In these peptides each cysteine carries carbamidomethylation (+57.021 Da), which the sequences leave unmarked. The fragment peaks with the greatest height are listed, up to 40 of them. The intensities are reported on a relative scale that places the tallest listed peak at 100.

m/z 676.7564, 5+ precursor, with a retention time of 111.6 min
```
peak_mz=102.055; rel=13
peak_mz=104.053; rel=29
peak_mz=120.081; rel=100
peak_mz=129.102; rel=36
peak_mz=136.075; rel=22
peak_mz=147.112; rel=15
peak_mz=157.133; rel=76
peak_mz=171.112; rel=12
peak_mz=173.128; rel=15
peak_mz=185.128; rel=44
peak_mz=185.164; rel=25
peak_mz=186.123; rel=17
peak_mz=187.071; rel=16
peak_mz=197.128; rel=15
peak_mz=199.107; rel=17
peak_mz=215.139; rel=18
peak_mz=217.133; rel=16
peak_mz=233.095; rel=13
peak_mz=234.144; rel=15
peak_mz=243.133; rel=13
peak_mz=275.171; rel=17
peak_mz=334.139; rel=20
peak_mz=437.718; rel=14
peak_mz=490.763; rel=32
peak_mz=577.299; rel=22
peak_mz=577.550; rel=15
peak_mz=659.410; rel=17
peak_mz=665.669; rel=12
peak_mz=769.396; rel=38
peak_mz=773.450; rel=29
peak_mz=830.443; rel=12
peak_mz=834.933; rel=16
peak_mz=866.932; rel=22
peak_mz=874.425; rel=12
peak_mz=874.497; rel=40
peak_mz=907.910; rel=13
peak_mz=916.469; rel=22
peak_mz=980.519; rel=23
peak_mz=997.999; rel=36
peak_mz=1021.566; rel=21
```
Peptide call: ALMTVGKEPFPTIYVDSQKENERWNVISK, 0.90
Share of listed intensity explained: 59%; Cleavages seen: 8 of 28; Observed mass: 3378.746 Da; Residues the ladder does not order: A1-L2, M3-E8, P9-F10, P11-I13, D16-I27
Identified fragments:
102.055  imm(E)
104.053  imm(M)
120.081  imm(F)
129.102  y1-H2O
136.075  imm(Y)
147.112  y1
157.133  a2
171.112  internal-PT-CO
185.128  b2
186.123  internal-GK
199.107  internal-PT
215.139  y4-NH3++
233.095  internal-MT
234.144  y2
665.669  y16+++
769.396  y19+++
830.443  b8
866.932  y14++
916.469  y15++
997.999  y16++

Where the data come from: Sample organism: Homo sapiens. The digest was prepared with trypsin. Fragmentation technique: HCD.